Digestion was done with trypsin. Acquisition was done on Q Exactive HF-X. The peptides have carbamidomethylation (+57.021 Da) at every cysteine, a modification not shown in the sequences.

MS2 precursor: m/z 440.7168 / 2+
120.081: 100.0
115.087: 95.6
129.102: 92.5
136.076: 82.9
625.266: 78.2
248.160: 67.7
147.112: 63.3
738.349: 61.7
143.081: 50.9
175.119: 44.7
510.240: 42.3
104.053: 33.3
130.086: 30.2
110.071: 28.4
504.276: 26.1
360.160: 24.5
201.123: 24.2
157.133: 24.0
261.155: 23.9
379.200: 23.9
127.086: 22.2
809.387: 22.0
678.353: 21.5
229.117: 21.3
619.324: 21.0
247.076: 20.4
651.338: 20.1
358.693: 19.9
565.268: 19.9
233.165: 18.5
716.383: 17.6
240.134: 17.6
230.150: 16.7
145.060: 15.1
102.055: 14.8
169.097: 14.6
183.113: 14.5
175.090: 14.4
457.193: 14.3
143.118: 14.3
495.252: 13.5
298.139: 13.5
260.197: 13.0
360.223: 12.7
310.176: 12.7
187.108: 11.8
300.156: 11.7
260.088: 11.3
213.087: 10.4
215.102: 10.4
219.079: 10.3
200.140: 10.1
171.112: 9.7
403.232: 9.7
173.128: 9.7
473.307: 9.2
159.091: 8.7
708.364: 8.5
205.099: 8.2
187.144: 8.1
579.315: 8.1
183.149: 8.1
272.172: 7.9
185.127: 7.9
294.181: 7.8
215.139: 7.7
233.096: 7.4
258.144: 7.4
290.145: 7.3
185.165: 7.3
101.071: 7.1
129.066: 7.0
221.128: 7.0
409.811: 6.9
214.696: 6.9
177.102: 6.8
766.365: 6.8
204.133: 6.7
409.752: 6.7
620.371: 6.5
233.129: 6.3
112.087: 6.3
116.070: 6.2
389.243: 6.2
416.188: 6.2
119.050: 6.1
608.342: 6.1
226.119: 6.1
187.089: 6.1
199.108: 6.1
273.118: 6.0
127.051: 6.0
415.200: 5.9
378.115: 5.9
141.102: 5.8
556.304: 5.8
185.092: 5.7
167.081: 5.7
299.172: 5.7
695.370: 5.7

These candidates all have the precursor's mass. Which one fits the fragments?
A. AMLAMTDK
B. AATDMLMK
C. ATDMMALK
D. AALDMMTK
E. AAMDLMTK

AALDMMTK, candidate D. The matched b and y ions number 4 for A, 4 for B, 3 for C, 8 for D and 6 for E.

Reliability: 0.99
Explained peaks: imm. M = 104.053; a2 = 115.087; y1-H2O = 129.102; y1-NH3 = 130.086; b2 = 143.081; y1 = 147.112; y2-H2O = 230.150; y2 = 248.160; int. ALD = 300.156; int. LDM = 360.160; int. DMM = 378.115; y3 = 379.200; y4 = 510.240; y5 = 625.266; y6 = 738.349; y7 = 809.387